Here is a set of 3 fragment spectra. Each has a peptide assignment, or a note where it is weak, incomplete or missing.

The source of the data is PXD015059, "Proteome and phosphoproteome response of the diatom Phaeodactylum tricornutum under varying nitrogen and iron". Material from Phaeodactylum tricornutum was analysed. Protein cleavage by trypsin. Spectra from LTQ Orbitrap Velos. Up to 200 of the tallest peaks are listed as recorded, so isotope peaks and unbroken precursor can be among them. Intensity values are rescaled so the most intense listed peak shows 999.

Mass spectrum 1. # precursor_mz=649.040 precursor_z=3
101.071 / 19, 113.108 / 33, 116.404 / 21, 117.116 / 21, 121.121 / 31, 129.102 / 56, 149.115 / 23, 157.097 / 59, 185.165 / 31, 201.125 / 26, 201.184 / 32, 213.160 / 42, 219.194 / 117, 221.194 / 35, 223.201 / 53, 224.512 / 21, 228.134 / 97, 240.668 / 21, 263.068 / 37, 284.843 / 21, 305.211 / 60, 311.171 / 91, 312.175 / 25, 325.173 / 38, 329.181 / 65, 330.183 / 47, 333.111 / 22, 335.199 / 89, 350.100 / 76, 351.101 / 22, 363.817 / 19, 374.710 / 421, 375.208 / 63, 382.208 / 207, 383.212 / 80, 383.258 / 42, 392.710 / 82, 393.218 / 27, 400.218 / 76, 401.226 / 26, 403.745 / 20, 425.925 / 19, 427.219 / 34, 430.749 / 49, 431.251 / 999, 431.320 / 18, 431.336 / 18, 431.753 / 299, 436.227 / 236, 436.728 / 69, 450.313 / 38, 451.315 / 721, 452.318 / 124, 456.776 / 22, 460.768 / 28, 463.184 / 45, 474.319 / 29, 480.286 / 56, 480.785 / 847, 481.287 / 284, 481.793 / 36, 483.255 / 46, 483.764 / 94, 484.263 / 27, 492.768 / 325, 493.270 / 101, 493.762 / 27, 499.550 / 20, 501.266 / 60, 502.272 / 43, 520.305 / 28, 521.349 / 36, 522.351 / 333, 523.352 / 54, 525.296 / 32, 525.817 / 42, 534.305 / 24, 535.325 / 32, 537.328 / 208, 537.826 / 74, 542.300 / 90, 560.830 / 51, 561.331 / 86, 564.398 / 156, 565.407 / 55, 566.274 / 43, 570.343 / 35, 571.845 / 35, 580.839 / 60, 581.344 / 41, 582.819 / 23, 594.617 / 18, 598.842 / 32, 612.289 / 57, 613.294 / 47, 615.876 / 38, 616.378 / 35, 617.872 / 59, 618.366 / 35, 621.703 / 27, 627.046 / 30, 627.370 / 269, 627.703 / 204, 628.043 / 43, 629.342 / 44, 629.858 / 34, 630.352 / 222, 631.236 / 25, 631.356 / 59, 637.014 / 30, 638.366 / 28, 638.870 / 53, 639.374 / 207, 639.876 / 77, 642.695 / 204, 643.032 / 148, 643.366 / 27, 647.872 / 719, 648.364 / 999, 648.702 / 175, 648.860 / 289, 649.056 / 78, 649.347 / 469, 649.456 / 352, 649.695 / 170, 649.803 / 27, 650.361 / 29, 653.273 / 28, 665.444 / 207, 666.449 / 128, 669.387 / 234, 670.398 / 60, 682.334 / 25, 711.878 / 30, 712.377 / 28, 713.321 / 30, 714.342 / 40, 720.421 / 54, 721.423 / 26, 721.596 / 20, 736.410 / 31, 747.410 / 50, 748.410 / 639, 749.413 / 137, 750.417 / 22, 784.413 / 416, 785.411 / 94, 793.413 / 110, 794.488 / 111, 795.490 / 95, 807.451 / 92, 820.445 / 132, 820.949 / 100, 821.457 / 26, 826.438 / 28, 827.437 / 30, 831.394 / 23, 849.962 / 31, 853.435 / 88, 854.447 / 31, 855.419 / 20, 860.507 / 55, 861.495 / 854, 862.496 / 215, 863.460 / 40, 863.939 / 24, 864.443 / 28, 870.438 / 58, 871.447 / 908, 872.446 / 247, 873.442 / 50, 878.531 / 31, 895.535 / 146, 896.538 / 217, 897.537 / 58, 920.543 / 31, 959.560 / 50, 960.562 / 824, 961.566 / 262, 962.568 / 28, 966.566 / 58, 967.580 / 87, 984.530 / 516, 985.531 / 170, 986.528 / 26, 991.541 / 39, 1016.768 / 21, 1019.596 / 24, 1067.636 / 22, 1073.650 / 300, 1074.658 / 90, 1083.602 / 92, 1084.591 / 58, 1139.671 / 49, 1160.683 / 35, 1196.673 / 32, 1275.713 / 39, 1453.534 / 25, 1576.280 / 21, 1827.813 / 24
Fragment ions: [(113.11, "reporter ion"), (117.12, "reporter ion"), (121.12, "reporter ion"), (185.17, "int(VL-CO)"), (213.16, "int(VL)"), (263.07, "int(DM[+15.9949])"), (305.21, "intact tag"), (335.20, "y3^2"), (350.10, "int(SDM[+15.9949])"), (351.10, "int(SDM[+15.9949]) isotope"), (392.71, "y4^2"), (427.22, "y5-H2O^2"), (431.25, "b2-H2O"), (436.23, "y5^2"), (436.73, "y5^2 isotope"), (451.32, "y1"), (452.32, "y1 isotope"), (460.77, "y6-CH4SO^2"), (463.18, "int(LSDM[+15.9949])"), (483.76, "y6-H2O^2"), (484.26, "y6-H2O^2 isotope"), (492.77, "y6^2"), (493.27, "y6^2 isotope"), (520.31, "b3"), (522.35, "y2"), (523.35, "y2 isotope"), (542.30, "y7^2"), (598.84, "y8^2"), (627.37, "precursor-CH4SO^3"), (627.70, "precursor-CH4SO^3 isotope"), (628.04, "precursor-CH4SO^3 2nd isotope"), (639.37, "y9-H2O^2"), (639.88, "y9-H2O^2 isotope"), (642.70, "precursor-H2O^3"), (643.03, "precursor-H2O^3 isotope"), (643.37, "precursor-H2O^3 2nd isotope"), (648.70, "precursor^3"), (669.39, "y3"), (720.42, "a5"), (721.42, "a5 isotope"), (748.41, "b5"), (749.41, "b5 isotope"), (750.42, "b5 2nd isotope"), (784.41, "y4"), (785.41, "y4 isotope"), (807.45, "y5-CH4SO"), (853.44, "y5-H2O"), (861.50, "b6"), (862.50, "b6 isotope"), (871.45, "y5"), (872.45, "y5 isotope"), (873.44, "y5 2nd isotope"), (960.56, "b7"), (961.57, "b7 isotope"), (962.57, "b7 2nd isotope"), (984.53, "y6"), (985.53, "y6 isotope"), (986.53, "y6 2nd isotope"), (1019.60, "y7-CH4SO"), (1073.65, "b8"), (1074.66, "b8 isotope"), (1083.60, "y7"), (1160.68, "b9"), (1196.67, "y8"), (1275.71, "b10")]
Assignment: [+304.2054]-SGAEVLVLSDM[+15.9949]AK[+304.2054] as its M+1 isotope, 0.99
Modifications: an iTRAQ 8-plex tag on the N-terminus, oxidation on M11 and an iTRAQ 8-plex tag on K13; Molecular formula: C70[13C]14H146N20[15N]2O27S

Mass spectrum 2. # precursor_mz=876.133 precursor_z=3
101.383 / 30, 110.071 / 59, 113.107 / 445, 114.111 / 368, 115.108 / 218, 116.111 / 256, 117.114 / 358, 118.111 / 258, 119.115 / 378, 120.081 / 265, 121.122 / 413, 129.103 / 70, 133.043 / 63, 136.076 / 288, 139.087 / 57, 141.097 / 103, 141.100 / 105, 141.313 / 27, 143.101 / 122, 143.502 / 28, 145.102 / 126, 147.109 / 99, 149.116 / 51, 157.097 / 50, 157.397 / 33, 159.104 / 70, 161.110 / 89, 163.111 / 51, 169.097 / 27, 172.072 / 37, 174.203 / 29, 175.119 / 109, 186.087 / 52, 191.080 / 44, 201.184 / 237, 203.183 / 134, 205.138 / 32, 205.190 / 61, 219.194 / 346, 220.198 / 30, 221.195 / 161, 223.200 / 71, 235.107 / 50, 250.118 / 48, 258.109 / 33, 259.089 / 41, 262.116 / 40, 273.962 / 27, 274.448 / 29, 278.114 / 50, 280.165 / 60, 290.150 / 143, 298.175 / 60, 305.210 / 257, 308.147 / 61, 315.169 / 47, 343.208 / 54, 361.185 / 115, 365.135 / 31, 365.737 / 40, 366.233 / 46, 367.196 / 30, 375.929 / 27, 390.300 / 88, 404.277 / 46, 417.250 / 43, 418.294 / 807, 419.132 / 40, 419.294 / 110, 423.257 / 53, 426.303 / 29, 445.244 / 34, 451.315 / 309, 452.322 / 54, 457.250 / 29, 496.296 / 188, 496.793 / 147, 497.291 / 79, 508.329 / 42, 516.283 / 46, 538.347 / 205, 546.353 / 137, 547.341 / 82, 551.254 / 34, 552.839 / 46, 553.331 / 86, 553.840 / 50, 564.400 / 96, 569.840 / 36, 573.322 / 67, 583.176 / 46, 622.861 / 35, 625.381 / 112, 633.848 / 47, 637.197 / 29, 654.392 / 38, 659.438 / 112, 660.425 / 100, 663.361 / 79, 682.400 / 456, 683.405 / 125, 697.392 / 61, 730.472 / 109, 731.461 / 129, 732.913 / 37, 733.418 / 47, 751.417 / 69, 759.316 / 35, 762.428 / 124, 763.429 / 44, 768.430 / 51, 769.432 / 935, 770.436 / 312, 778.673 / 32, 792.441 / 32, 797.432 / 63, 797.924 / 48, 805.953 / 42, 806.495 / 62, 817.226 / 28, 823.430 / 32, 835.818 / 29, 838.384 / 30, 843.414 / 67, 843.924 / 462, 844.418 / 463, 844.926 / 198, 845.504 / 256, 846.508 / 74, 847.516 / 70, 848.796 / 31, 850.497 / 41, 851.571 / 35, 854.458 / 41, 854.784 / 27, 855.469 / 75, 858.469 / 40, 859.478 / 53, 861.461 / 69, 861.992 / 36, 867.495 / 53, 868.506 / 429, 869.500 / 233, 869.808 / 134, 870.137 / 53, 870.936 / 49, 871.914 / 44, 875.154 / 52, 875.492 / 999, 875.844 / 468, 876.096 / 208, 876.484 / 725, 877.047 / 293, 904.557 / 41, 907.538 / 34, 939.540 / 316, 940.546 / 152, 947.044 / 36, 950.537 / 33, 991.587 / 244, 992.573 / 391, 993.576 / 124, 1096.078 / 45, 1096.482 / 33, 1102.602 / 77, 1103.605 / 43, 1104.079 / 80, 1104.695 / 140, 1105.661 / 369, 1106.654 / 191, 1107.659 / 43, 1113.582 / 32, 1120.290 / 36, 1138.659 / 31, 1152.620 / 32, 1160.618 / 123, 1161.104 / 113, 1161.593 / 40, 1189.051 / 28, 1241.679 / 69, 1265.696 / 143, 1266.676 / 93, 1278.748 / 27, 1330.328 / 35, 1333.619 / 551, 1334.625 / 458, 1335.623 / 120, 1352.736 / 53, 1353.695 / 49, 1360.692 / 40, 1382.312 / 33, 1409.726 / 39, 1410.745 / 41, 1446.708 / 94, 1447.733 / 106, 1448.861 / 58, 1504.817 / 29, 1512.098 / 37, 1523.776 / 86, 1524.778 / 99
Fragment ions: [(113.11, "reporter ion"), (114.11, "reporter ion"), (115.11, "reporter ion"), (116.11, "reporter ion"), (117.11, "reporter ion"), (118.11, "reporter ion"), (119.12, "reporter ion"), (121.12, "reporter ion"), (133.04, "Imm-C(cam)"), (136.08, "Imm-Y"), (172.07, "int(GN)"), (235.11, "int(YA)"), (250.12, "int(NY-CO)"), (278.11, "int(NY)"), (305.21, "intact tag"), (390.30, "a1"), (418.29, "b1"), (419.13, "int(C[+57.0215]SGN)"), (419.29, "b1 isotope"), (451.32, "y1"), (452.32, "y1 isotope"), (538.35, "y2"), (546.35, "b2"), (625.38, "y3"), (659.44, "b3"), (682.40, "y4"), (683.41, "y4 isotope"), (730.47, "b4"), (751.42, "y5-H2O"), (769.43, "y5"), (770.44, "y5 isotope"), (845.50, "b5"), (846.51, "b5 isotope"), (847.52, "b5 2nd isotope"), (850.50, "y6-H2O"), (868.51, "y6"), (869.81, "precursor-H2O^3"), (870.14, "precursor-H2O^3 isotope"), (939.54, "y7"), (940.55, "y7 isotope"), (992.57, "b6"), (993.58, "b6 isotope"), (1102.60, "y8"), (1103.61, "y8 isotope"), (1105.66, "b7"), (1265.70, "b8"), (1352.74, "b9"), (1360.69, "y11"), (1409.73, "b10"), (1523.78, "b11"), (1524.78, "b11 isotope")]
Assignment: [+304.2054]-IQIAN[+0.9840]FLC[+57.0215]SGNYAVSGSSK[+304.2054] as its M+1 isotope, 0.80; or [+304.2054]-IQ[+0.9840]IANFLC[+57.0215]SGNYAVSGSSK[+304.2054] as its M+1 isotope, 0.10

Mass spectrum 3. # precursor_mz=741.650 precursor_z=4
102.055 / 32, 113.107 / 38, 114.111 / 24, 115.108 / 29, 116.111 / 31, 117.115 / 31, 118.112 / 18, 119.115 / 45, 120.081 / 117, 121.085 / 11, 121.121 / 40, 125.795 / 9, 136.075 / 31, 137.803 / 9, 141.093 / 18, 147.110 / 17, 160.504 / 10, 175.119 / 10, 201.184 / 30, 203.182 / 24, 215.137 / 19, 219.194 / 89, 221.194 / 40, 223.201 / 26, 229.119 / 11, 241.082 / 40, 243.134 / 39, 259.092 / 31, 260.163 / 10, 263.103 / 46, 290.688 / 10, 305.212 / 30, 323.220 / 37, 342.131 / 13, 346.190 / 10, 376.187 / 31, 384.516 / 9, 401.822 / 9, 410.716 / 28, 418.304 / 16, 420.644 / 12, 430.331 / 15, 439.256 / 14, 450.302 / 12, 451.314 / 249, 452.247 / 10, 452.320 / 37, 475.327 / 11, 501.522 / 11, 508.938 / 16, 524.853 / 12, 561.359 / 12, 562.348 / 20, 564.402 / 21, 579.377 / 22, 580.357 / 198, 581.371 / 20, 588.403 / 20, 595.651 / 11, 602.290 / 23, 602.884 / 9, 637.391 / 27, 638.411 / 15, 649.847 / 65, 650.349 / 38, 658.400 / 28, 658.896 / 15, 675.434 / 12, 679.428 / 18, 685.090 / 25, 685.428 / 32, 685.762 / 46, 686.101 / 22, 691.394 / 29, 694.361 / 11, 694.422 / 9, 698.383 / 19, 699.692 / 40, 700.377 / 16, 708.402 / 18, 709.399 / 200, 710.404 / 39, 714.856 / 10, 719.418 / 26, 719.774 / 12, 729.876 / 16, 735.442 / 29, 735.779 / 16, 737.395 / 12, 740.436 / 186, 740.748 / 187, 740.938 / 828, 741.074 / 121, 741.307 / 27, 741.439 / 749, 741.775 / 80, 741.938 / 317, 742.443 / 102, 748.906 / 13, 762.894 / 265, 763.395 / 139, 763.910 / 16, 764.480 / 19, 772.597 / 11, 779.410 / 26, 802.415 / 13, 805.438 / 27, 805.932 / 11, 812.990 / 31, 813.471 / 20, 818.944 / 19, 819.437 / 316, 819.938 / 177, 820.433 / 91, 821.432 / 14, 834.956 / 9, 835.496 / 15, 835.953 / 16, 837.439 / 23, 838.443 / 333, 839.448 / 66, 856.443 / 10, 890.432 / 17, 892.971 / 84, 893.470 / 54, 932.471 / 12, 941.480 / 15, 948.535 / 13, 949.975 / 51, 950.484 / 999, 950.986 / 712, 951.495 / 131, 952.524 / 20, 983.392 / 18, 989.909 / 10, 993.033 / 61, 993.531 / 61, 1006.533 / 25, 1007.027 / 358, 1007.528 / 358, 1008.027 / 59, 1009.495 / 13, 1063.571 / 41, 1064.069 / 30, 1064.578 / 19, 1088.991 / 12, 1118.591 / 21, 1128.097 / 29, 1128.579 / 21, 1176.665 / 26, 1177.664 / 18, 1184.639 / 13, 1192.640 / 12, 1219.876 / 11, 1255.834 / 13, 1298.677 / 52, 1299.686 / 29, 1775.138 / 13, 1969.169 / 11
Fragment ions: [(102.06, "Imm-E"), (113.11, "reporter ion"), (114.11, "reporter ion"), (115.11, "reporter ion"), (116.11, "reporter ion"), (117.12, "reporter ion"), (118.11, "reporter ion"), (119.12, "reporter ion"), (121.12, "reporter ion"), (215.14, "int(LE-CO)"), (229.12, "int(DL)"), (241.08, "int(EE-H2O)"), (243.13, "int(LE)"), (259.09, "int(EE)"), (263.10, "int(FD)"), (290.69, "y2^2"), (305.21, "intact tag"), (342.13, "int(DPE)"), (376.19, "int(LFD)"), (410.72, "y4-H2O^2"), (451.31, "y1"), (452.32, "y1 isotope"), (562.35, "y2-H2O"), (580.36, "y2"), (588.40, "b3"), (649.85, "b9^2"), (650.35, "b9^2 isotope"), (675.43, "b4"), (691.39, "y3-H2O"), (698.38, "b10^2"), (709.40, "y3"), (710.40, "y3 isotope"), (737.40, "precursor-NH3^4"), (762.89, "b11^2"), (763.40, "b11^2 isotope"), (819.44, "b12^2"), (819.94, "b12^2 isotope"), (820.43, "y4-H2O"), (821.43, "y4-H2O isotope"), (838.44, "y4"), (839.45, "y4 isotope"), (892.97, "b13^2"), (893.47, "b13^2 isotope"), (941.48, "b14-H2O^2"), (950.48, "b14^2"), (950.99, "b14^2 isotope"), (951.50, "b14^2 2nd isotope"), (1007.03, "b15^2"), (1007.53, "b15^2 isotope"), (1008.03, "b15^2 2nd isotope"), (1063.57, "b16^2"), (1064.07, "b16^2 isotope"), (1064.58, "b16^2 2nd isotope"), (1128.10, "b17^2"), (1298.68, "b9"), (1299.69, "b9 isotope")]
Assignment: [+304.2054]-GLLSLEEHDPELFDLIEQ[+0.9840]EK[+304.2054], 0.90
Modifications: an iTRAQ 8-plex tag on the N-terminus, deamidation on Q18 and an iTRAQ 8-plex tag on K20; Molecular formula: C119[13C]14H211N29[15N]2O44